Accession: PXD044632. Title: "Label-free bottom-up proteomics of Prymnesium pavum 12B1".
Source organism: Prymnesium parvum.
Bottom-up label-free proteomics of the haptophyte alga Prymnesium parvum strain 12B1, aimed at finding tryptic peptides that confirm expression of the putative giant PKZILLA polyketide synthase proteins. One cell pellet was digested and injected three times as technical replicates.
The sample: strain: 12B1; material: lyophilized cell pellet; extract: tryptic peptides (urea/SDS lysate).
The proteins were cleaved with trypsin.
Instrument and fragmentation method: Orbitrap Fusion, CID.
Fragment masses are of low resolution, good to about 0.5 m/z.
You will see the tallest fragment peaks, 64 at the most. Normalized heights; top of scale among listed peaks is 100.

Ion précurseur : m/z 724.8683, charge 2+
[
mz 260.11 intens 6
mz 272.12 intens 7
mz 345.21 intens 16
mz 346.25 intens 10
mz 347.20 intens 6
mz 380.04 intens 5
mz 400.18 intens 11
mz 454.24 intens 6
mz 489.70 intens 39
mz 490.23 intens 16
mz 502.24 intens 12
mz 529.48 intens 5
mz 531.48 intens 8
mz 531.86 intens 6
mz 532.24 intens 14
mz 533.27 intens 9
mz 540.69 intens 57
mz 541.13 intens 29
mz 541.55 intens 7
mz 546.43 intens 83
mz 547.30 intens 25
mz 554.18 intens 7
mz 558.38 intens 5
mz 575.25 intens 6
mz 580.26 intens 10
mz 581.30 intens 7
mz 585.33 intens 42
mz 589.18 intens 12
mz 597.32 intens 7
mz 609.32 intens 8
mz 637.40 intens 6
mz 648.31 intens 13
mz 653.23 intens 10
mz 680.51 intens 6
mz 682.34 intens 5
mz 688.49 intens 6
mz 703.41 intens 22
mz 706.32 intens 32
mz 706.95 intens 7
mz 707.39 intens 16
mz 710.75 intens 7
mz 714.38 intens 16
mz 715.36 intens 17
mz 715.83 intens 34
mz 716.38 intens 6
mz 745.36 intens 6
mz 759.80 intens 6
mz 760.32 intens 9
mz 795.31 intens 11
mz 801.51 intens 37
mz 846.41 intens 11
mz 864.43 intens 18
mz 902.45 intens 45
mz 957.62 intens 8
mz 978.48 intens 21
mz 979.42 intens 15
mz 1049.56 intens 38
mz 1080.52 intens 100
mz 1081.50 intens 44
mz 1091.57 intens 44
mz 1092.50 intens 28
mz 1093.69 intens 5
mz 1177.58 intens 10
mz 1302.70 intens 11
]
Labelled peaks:
m/z 260.11: y(2) +IK
m/z 585.33: y(5) +PNN
m/z 714.38: y(6) +E
m/z 801.51: y(7) +S
m/z 902.45: y(8) +T
m/z 1049.56: y(9) +F
m/z 1177.58: y(10) +Q
m/z 589.18: y(10) 2+
m/z 272.12: b(3) +TGI
m/z 400.18: b(4) +Q
m/z 547.30: b(5) +F
m/z 648.31: b(6) +T
m/z 864.43: b(8) +SE
m/z 1302.70: b(12)
m/z 580.26: y(10)-H2O 2+
m/z 846.41: b(8)-H2O
m/z 715.83: parent-H2O 2+
Peptide candidates: {"TGIQFTSEPNNIK": "99%"}
PTMs: none
Precursor mass error: -6.0 ppm
Explained intensity: 30%
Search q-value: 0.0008
Protein match: Ribosomal eL28/Mak16 domain-containing protein (AB1Y20_001962, A0AB34J9N1)
Species: Prymnesium parvum
Observed mass: 1447.722 Da